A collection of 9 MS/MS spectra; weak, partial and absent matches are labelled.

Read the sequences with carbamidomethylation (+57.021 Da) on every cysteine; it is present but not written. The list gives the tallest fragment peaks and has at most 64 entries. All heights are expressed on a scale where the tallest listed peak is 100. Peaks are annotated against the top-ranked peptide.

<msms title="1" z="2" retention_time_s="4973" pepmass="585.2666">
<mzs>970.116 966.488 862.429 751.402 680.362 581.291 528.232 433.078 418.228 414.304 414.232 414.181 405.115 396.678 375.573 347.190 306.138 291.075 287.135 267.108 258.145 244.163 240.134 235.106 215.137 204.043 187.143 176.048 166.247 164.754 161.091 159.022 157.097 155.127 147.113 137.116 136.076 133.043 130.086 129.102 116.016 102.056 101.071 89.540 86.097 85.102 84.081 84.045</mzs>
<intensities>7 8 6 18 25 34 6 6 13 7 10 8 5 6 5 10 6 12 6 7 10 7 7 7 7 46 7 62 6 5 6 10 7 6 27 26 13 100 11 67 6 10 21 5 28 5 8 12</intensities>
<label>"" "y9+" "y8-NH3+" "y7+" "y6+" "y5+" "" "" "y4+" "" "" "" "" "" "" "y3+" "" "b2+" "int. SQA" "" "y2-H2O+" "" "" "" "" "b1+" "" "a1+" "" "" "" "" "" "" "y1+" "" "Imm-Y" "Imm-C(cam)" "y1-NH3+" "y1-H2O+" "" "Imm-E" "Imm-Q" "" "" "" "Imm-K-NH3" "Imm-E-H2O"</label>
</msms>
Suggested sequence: (carb)-CSQAVYAAEK
Estimated confidence: almost certain

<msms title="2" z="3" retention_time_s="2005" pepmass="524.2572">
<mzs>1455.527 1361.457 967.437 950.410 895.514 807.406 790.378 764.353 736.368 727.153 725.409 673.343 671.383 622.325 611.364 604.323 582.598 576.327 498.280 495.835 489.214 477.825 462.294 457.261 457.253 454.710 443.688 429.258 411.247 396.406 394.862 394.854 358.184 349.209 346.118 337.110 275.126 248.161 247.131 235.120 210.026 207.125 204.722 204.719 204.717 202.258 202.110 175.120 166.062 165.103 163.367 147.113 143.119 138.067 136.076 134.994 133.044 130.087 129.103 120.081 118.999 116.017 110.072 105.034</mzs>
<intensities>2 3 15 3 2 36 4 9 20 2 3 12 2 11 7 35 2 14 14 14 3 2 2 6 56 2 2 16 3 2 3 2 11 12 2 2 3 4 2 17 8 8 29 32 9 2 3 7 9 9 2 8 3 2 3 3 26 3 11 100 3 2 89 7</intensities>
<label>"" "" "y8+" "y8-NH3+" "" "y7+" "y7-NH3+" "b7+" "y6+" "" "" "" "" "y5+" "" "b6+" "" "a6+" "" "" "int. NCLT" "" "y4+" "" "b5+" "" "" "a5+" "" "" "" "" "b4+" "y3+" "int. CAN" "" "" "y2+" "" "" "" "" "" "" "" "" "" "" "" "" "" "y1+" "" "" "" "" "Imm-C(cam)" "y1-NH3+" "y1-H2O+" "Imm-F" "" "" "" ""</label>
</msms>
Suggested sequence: RGSGVFCANCLTTK
Estimated confidence: almost certain

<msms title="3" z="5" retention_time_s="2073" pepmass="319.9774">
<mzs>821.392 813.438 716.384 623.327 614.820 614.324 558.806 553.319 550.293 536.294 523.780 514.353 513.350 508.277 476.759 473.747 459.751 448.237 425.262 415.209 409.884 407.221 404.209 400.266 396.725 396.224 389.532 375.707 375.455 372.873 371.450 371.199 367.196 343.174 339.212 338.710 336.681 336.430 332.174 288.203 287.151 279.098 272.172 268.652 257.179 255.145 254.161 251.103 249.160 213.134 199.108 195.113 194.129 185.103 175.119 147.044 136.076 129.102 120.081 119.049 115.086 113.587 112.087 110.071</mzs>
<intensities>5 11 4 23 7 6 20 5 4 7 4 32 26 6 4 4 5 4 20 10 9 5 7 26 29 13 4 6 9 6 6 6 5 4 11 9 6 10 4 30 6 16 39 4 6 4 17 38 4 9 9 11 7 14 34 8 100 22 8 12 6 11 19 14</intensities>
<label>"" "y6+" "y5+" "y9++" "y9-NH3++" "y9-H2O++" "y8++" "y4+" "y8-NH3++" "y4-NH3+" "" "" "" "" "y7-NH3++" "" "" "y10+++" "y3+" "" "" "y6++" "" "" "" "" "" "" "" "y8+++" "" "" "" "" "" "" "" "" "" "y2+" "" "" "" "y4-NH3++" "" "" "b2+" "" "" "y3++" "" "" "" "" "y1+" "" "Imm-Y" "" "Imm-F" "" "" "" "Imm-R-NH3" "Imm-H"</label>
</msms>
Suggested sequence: PRPEFRPYQHLR
Estimated confidence: almost certain

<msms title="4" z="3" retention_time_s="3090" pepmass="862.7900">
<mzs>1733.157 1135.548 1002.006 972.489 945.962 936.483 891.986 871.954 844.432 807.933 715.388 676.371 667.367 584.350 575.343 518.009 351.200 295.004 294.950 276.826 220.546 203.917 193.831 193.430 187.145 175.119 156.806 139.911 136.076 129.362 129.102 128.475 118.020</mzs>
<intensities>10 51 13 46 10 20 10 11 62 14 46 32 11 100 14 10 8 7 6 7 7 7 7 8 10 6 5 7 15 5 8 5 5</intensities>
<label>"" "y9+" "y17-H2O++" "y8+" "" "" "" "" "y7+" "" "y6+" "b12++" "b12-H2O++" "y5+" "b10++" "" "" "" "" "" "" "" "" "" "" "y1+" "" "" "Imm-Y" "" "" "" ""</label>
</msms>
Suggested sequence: KPKPNPNLLFSDVYQEMPAQLR isolated at M+1
Estimated confidence: more likely than not
Competing matches: KPKPNPN(deam)LLFSDVYQEMPAQLR, less likely; KPKPN(deam)PNLLFSDVYQEMPAQLR, less likely

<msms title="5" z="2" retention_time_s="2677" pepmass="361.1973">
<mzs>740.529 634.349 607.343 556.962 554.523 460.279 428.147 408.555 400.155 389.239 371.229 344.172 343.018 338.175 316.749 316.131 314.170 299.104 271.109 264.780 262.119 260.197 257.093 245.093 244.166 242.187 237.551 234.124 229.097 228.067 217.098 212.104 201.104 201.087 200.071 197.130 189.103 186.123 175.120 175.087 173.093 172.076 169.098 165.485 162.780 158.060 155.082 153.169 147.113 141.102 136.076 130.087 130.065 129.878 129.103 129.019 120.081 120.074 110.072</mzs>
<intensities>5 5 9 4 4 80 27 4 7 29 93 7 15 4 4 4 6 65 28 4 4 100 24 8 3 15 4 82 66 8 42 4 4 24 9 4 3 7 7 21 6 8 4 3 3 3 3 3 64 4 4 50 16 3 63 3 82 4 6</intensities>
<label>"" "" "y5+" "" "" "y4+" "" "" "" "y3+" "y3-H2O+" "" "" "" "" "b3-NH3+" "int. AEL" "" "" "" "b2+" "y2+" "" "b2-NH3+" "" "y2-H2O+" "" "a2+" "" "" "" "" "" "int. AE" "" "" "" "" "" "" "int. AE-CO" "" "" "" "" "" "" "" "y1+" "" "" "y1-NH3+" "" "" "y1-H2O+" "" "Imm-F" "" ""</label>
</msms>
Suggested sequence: NFAELK
Estimated confidence: almost certain

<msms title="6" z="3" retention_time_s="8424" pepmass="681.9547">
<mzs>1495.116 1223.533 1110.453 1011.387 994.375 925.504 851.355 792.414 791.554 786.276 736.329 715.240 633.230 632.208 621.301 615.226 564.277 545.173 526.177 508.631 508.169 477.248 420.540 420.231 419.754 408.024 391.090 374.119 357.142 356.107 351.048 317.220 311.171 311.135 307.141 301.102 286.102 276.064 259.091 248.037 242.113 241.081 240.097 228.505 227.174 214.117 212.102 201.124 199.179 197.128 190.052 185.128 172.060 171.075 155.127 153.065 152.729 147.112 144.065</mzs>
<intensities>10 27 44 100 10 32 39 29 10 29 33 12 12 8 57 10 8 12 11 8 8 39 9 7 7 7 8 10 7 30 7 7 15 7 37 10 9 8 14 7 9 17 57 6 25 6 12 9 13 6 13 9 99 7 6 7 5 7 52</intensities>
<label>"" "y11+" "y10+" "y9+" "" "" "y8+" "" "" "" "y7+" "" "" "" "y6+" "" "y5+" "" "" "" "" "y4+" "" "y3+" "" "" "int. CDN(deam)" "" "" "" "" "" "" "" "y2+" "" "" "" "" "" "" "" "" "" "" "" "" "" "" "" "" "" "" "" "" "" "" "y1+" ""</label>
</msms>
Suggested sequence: CEEETTALVCDN(deam)GSGLCK
Estimated confidence: highly likely

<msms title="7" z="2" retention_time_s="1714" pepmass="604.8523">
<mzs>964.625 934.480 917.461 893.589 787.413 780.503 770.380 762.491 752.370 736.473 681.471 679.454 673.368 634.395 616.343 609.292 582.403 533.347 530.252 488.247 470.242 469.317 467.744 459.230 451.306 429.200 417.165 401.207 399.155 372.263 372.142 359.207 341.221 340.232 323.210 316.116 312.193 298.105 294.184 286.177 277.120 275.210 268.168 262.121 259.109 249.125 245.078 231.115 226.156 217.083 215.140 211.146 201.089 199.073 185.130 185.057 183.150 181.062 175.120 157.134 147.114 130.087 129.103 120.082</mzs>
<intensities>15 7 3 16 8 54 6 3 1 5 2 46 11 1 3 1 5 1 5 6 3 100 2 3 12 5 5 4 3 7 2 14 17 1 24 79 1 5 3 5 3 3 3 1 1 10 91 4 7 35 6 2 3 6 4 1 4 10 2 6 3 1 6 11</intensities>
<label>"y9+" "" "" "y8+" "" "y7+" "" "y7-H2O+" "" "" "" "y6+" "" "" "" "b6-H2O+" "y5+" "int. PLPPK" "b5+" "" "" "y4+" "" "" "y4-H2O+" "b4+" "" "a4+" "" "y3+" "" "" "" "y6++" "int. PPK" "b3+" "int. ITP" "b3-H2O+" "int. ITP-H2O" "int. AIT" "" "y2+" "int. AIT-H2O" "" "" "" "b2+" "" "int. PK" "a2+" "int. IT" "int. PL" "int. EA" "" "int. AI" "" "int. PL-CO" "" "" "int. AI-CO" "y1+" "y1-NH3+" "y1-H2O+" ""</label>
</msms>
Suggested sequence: DEAITPLPPKK
Estimated confidence: almost certain

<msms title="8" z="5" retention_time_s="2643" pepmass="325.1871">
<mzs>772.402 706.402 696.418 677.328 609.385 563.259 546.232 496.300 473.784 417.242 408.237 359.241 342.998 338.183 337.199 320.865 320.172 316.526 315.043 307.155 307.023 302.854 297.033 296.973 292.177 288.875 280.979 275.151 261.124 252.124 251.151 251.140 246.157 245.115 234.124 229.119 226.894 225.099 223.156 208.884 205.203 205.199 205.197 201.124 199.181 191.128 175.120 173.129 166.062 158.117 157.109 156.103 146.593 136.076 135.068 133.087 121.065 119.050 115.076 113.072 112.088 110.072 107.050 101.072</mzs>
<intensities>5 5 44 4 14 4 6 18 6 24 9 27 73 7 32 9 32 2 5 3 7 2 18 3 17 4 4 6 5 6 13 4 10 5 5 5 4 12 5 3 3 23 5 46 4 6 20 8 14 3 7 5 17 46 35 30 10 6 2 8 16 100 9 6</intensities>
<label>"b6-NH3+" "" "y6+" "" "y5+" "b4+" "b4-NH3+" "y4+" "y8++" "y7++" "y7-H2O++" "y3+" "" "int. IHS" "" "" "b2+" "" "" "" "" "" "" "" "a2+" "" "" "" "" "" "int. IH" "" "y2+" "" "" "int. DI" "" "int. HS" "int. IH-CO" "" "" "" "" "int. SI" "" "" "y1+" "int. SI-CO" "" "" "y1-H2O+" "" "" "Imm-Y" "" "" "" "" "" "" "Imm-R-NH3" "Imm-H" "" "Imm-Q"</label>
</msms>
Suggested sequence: RYQDIIHSIHLAR
Estimated confidence: almost certain

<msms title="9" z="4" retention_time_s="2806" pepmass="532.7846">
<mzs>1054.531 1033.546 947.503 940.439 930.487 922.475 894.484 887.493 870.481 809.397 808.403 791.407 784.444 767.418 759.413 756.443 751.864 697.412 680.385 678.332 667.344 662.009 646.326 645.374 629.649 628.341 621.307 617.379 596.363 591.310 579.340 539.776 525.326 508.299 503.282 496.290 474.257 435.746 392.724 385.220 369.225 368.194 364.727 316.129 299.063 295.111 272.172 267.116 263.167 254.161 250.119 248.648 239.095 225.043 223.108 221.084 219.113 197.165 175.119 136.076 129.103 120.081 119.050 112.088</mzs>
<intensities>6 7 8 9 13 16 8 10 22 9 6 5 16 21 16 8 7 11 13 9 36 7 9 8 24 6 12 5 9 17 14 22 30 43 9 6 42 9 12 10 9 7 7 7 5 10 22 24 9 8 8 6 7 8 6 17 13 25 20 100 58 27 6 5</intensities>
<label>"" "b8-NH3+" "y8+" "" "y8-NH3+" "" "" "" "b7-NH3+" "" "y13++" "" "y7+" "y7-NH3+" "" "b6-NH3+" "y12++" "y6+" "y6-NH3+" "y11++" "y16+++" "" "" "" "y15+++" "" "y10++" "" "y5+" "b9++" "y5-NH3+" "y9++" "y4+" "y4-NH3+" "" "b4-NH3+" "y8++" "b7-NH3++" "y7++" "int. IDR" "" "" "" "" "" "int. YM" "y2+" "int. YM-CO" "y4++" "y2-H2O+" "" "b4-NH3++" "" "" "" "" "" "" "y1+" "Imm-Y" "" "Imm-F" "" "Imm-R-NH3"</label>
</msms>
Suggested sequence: KIDRLFNYMYSTAPRPR
Estimated confidence: almost certain

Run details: Organism(s): Homo sapiens. The protease here was trypsin. Fragmentation used: HCD.